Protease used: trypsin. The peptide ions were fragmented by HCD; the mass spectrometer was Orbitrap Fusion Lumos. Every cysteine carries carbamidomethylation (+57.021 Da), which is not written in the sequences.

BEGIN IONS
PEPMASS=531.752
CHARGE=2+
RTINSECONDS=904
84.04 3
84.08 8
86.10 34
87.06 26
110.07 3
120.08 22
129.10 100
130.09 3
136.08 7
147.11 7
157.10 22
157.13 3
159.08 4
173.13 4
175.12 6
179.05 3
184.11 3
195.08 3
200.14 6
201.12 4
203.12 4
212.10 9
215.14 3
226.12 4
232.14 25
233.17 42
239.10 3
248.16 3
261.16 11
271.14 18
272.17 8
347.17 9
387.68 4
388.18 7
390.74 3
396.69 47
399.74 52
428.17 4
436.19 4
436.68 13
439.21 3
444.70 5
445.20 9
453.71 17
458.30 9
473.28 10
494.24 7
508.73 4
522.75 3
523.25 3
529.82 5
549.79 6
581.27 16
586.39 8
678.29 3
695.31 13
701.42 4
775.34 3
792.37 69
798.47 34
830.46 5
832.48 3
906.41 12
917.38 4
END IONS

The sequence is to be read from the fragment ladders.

The precursor's neutral mass is 1061.489 Da, given m/z 531.752 and charge 2+.

y series, read from the C-terminus, beginning at water plus a proton (19.018):
y1 175.12: +156.10 = R
y2 232.14: +57.02 = G
y3 347.17: +115.03 = D
y4 494.24: +147.07 = F
y5 581.27: +87.03 = S
y6 695.31: +114.04 = N
y7 792.37: +97.06 = P
y8 906.41: +114.04 = N
Interval from the last y ion to the full peptide (MH+): 156.09 = a gap consistent with R, or G + V

The b series is read from the N-terminus and starts from a proton (1.007):
b(n) 157.10: +156.09 = a gap consistent with R, or G + V
b(n) 271.14: +114.04 = N

Sequence with mass gaps: <156.09>NPNSFDGR.

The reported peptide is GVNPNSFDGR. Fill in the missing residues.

GV weighs 156.090, for the gap of 156.09.
Its calculated mass is 1061.489 Da, and the precursor gives 1061.489.

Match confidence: 99%
Fragment annotation: 87.06 is immonium N, 120.08 is immonium F, 129.10 is a2, 157.10 is b2, 175.12 is y1, 184.11 is NP-CO internal, 212.10 is NP internal, 232.14 is y2, 271.14 is b3, 347.17 is y3, 387.68 is y7-H2O++, 388.18 is y7-NH3++, 396.69 is y7++, 444.70 is y8-H2O++, 445.20 is y8-NH3++, 453.71 is y8++, 494.24 is y4, 522.75 is prec-H2O++, 523.25 is prec-NH3++, 581.27 is y5, 678.29 is y6-NH3, 695.31 is y6, 775.34 is y7-NH3, 792.37 is y7, 906.41 is y8